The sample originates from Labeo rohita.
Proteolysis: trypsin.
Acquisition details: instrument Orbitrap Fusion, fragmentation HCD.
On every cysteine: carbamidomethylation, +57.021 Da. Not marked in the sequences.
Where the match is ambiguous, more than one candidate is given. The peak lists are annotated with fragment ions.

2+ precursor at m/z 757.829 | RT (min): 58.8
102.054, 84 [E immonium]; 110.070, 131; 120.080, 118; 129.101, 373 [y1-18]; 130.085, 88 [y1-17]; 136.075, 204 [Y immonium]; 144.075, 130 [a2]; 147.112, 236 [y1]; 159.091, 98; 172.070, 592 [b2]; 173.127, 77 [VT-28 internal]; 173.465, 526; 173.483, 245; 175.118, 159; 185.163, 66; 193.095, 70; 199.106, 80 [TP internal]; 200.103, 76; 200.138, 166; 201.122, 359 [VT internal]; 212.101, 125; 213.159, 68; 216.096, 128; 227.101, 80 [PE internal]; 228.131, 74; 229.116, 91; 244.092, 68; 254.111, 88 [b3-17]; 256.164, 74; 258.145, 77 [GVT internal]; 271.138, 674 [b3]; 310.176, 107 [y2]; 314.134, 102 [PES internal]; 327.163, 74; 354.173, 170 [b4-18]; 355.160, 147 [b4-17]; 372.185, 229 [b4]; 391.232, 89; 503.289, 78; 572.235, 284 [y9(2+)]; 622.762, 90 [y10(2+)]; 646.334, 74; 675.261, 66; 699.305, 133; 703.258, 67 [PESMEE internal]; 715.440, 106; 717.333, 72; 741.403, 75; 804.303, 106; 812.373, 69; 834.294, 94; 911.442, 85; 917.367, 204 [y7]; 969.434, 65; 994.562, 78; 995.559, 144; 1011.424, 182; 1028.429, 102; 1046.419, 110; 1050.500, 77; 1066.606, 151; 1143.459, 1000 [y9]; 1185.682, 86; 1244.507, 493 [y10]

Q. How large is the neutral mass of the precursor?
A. Evaluating 2 × (m/z − 1.00728) gives 1513.643 Da.

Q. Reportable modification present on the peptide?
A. Negative.

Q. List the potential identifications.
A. NGVTPESMEEMYK (99%)

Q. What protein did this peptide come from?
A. 60S ribosomal protein L5 (H4Q32_012117, A0ABQ8ML30), residues 229 to 241.